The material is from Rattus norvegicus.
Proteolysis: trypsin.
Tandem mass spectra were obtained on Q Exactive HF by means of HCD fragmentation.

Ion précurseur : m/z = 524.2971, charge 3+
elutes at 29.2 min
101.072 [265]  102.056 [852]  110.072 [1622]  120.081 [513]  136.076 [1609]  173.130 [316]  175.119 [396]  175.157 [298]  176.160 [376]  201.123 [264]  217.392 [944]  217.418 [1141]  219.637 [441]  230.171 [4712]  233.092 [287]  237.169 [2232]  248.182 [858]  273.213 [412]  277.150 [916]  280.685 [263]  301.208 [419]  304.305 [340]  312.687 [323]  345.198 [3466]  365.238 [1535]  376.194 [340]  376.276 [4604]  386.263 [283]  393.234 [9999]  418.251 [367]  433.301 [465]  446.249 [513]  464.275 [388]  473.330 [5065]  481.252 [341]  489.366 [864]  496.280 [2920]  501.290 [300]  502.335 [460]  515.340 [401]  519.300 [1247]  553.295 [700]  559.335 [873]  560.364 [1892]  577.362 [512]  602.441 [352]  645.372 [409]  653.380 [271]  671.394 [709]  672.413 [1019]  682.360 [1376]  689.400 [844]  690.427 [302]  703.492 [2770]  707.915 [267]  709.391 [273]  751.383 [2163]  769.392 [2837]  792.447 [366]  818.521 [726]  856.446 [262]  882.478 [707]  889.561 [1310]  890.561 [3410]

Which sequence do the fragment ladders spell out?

A precursor at m/z 524.2971 with charge 3+ means a neutral mass of 1569.869 Da.

Take water plus a proton (19.018) as the start and read the y series from the C-terminus:
y1 376.276: +357.258 = K(+229.16)
y2 473.330: +97.054 = P
y3 560.364: +87.034 = S
y4 689.400: +129.036 = E
What is left from the last y ion to MH+: 881.48 = a gap (residues unknown)

Beginning at a proton (1.007), read the b ions from the N-terminus:
b2 418.251: +417.244 = a gap, perhaps G + M, or S + T, after taking off the terminal +229.16
b3 519.300: +101.049 = T
b4 682.360: +163.060 = Y
b5 769.392: +87.032 = S
b6 882.478: +113.086 = L/I

What the steps support is <gap 417.244>TYSLESPK[TMT6plex]; they leave the rest open. I and L are not distinguished.

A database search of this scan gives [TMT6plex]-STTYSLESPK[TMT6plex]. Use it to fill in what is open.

417.244 = [TMT6plex]-ST (calculated 417.243)
The peptide's calculated mass is 1569.866 Da.

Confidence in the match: 99%
Peaks accounted for:
Imm-E: 102.056
Imm-Y: 136.076
internal SL-CO: 173.130
internal SL: 201.123
tag ion: 230.171
y2²⁺: 237.169
y3²⁺: 280.685
y1: 376.276
y5-NH3²⁺: 393.234
b2: 418.251
y2: 473.330
b3-H2O: 501.290
b3: 519.300
y3: 560.364
y4-H2O: 671.394
b4: 682.360
y4: 689.400
b5-H2O: 751.383
b5: 769.392
b6: 882.478